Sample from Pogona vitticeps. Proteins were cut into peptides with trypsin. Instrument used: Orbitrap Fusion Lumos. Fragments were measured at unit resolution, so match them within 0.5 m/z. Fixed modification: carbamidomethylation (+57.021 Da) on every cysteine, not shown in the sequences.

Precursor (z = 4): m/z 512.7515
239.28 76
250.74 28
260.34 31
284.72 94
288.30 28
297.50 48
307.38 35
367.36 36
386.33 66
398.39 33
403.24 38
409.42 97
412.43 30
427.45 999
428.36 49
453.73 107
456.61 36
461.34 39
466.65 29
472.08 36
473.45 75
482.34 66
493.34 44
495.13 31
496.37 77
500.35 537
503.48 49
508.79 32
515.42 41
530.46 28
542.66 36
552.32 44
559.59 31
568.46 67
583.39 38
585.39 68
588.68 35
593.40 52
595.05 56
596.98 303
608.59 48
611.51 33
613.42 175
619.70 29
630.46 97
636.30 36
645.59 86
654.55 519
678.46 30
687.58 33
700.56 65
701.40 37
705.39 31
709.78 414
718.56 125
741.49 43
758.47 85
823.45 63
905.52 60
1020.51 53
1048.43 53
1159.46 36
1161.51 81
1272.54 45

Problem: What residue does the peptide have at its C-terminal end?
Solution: Lysine, symbol K.

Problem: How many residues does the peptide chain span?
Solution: Residues: 17.

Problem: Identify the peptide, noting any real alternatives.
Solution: HTFNIQDGDDFQDRVLK
Est. probability: 99%

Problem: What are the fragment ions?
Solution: b2 239.28; y2 260.34; b3 386.33; y7^2 453.73; b4-H2O 482.34; b4 500.35; y4 515.42; y9^2 568.46; y10^2 596.98; b5 613.42; y5 630.46; y11-H2O^2 or b11^2 645.59; y11^2 654.55; b12^2 709.78; y12^2 718.56; y6 758.47; y8 1020.51

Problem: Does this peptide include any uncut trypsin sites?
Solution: Number missed: 1, directly after R14.